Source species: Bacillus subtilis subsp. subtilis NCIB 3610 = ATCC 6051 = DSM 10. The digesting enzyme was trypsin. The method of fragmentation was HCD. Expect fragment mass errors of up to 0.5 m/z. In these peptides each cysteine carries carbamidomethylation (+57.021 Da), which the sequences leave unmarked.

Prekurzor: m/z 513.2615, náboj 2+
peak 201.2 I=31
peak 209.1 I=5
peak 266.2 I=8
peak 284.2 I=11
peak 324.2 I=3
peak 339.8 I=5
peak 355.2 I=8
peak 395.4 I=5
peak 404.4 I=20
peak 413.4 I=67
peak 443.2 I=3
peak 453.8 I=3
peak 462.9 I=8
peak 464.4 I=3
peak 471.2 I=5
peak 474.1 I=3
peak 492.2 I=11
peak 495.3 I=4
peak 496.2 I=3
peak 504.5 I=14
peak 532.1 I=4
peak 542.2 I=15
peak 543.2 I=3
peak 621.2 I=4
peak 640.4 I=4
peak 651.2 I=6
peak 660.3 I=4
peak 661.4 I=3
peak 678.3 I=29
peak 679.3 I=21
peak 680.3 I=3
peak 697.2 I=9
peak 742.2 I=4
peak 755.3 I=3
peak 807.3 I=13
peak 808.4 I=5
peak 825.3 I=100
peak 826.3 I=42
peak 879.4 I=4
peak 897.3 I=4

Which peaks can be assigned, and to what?
y2 at 284.2; y3 at 355.2; y4 at 492.2; y5 at 621.2; y6 at 678.3; y6^2+ at 339.8; y7 at 825.3; y7^2+ at 413.4; y8^2+ at 462.9; b2 at 201.2; b7 at 742.2; b8 at 879.4; y2-H2O at 266.2; y6-H2O at 660.3; y7-H2O at 807.3; y7-H2O^2+ at 404.4; precursor-H2O^2+ at 504.5; y7-H2O M+1 at 808.4; y7 M+1 at 826.3

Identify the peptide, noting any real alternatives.
TVFGEHAHK
Confidence: 99%
Not ruled out: none

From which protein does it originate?
3-oxoacyl-[acyl-carrier-protein] synthase 2 (fabF, O34340), residues 320 to 328.

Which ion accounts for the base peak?
Identity of m/z 825.3: y7 - the last 7 residues (FGEHAHK), charge 1+.

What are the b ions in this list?
b2, b7 and b8.

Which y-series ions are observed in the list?
y2, y3, y4, y5, y6, y7 and y8.